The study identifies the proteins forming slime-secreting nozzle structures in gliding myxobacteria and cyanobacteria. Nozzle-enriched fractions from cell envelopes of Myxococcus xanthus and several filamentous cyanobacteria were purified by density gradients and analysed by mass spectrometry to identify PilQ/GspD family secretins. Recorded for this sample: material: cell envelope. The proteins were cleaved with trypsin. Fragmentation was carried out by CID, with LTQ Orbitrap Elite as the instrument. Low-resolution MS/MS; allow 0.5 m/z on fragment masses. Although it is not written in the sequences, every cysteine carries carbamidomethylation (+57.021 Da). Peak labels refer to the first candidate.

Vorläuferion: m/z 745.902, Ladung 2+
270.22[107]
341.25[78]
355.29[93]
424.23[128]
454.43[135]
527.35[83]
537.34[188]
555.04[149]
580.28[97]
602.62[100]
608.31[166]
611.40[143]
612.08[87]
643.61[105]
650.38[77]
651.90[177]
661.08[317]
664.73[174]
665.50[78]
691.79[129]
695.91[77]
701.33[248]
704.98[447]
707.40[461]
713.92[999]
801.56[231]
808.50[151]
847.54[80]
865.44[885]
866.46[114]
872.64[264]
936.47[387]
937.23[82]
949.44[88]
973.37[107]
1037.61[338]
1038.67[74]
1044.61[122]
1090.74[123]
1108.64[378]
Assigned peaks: 865.44: y8 | 707.40: y6 | 936.47: y9 | 1108.64: y11 | 1037.61: y10 | 661.08: y13 2+ | 537.34: b6-H2O | 651.90: y13-H2O 2+ | 808.50: y7 | 555.04: y11 2+ | 611.40: y12 2+ | 454.43: b5 | 424.23: y8-H2O 2+ | 866.46: y8 M+1 | 270.22: b3 | 355.29: a4 | 527.35: a6 | 847.54: y8-H2O | 650.38: y5 | 1038.67: y10 M+1
Best hit: AVVIATAGTGAEM[Oxidation]KR (99%)
Modified residues: oxidation on M13; Monoisotopic mass: 1489.7923 Da; Bonds covered: 9 of 14; Protein match: Lipoprotein (MXAN_2710, Q1D8U6); Protein positions: 122-136; Precursor neutral mass: 1489.789 Da; Cleavage: one end was not made by the enzyme; Order taken from the database: A1-V2, A11-R15